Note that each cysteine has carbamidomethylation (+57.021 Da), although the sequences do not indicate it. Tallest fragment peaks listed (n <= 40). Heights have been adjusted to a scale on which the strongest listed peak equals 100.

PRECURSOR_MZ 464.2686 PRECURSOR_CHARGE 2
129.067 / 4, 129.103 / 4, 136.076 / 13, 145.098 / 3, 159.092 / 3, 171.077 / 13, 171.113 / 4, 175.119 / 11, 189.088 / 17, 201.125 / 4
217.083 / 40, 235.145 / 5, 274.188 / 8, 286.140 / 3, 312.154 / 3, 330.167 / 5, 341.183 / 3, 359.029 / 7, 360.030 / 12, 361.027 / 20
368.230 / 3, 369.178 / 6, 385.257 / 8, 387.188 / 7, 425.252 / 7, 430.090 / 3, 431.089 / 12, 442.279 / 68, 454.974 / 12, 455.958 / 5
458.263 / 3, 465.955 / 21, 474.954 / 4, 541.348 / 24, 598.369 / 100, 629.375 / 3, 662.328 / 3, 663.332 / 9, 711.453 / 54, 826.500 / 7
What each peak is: 171.11 LG internal, 175.12 y1, 189.09 a2, 217.08 b2, 286.14 DLG internal, 312.15 b3-H2O, 330.17 b3, 368.23 y3-NH3, 369.18 b4-H2O, 385.26 y3, 387.19 b4, 425.25 y4-NH3, 442.28 y4, 541.35 y5, 598.37 y6, 711.45 y7
Peptide call: TDLGVGPIR (firm)
Molecular formula: C40H70N12O13; Intensity explained: 67%; Cleavages seen: 6 of 8; Protein match: Trafficking protein particle complex subunit 1 (TRAPPC1, Q9Y5R8); Measured neutral mass: 926.523 Da; Residues the ladder does not order: T1-D2, P7-I8

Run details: The sample under study is from Homo sapiens. The technique used to fragment the peptides was HCD.